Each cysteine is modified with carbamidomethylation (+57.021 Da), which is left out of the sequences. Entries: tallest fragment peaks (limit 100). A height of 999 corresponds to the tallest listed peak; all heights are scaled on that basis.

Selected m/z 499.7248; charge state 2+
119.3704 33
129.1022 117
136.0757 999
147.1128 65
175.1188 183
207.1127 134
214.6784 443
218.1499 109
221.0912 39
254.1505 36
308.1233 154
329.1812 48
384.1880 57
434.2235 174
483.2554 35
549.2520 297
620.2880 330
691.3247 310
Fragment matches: y1-H2O (129.1022), immonium Y (136.0757), y1 (147.1128), y2 (218.1499), int(GY) (221.0912), b3 (308.1233), y3-H2O (329.1812), y4 (434.2235), y5 (549.2520), y6 (620.2880), y7 (691.3247)
Best match: SGYAAN(+0.98)SEAK, probability 99%
Calculated monoisotopic mass: 997.4353 Da | Bond coverage: 6 of 9 | Observed mass: 997.435 Da | Order not fixed by the main ion series: S1-Y3, S7-E8

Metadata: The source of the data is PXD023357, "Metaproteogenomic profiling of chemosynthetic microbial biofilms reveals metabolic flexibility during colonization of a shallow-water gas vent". Sample details: organism: microbial mat metagenome (Epsilon- and Gammaproteobacteria); material: filamentous microbial biofilm; setting: shallow-water marine gas vent, about 3 m depth; extract: total protein, Laemmli buffer and urea, in-gel trypsin digest; method: label-free nanoLC-MS/MS, C18, Q Exactive HF, data-dependent acquisition. The proteins were cleaved with trypsin.